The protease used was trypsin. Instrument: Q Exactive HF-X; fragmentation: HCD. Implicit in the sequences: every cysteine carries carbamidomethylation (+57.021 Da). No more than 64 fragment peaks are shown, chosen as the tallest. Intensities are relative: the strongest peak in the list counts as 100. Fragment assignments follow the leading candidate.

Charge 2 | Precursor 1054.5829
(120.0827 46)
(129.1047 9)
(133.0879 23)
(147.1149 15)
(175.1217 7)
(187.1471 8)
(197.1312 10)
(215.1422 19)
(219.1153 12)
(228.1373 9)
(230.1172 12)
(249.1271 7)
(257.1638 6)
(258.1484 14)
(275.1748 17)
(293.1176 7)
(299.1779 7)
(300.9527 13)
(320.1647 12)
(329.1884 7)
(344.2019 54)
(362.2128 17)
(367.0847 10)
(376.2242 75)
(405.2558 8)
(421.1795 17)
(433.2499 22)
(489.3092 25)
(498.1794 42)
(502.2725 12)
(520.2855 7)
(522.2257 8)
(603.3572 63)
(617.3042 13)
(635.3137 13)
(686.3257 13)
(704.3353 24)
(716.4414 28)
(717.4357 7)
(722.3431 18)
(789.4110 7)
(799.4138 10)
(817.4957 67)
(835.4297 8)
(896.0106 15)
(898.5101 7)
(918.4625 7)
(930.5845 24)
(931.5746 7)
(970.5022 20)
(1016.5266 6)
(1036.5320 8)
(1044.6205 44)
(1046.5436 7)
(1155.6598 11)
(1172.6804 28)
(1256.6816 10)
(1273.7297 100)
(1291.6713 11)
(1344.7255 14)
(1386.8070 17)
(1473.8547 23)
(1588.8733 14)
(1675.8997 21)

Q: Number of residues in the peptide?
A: 19 residues.

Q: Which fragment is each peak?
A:
m/z 120.0827: imm F
m/z 129.1047: y1-H2O
m/z 147.1149: y1
m/z 187.1471: a2
m/z 197.1312: b2-H2O
m/z 215.1422: b2
m/z 219.1153: FA internal
m/z 228.1373: NI internal
m/z 230.1172: TQ internal
m/z 249.1271: TF internal
m/z 257.1638: y2-H2O
m/z 258.1484: y2-NH3
m/z 275.1748: y2
m/z 320.1647: TFA internal
m/z 329.1884: NIT internal
m/z 344.2019: b3-H2O
m/z 362.2128: b3
m/z 376.2242: y3
m/z 405.2558: a4
m/z 421.1795: FASD internal
m/z 433.2499: b4
m/z 489.3092: y4
m/z 502.2725: b5-H2O
m/z 520.2855: b5
m/z 603.3572: y5
m/z 617.3042: b6-H2O
m/z 635.3137: b6
m/z 704.3353: b7-H2O
m/z 716.4414: y6
m/z 722.3431: b7
m/z 817.4957: y7
m/z 835.4297: b8
m/z 918.4625: b9-H2O
m/z 930.5845: y8
m/z 1044.6205: y9
m/z 1155.6598: y10-NH3
m/z 1172.6804: y10
m/z 1273.7297: y11
m/z 1291.6713: b12
m/z 1386.8070: y12
m/z 1473.8547: y13
m/z 1588.8733: y14
m/z 1675.8997: y15

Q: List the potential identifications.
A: LTFASDSITQNITLNITQK
ID confidence: confident

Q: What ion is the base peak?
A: Ion: y11. m/z: 1273.7297. Corresponds to the last 11 residues (TQNITLNITQK), charge 1+.

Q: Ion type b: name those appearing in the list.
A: b2, b3, b4, b5, b6, b7, b8 and b12.

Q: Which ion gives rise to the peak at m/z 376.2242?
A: Assignment for m/z 376.2242: y3, i.e. the last 3 residues (TQK), charge 1+.

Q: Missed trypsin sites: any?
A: No site was missed.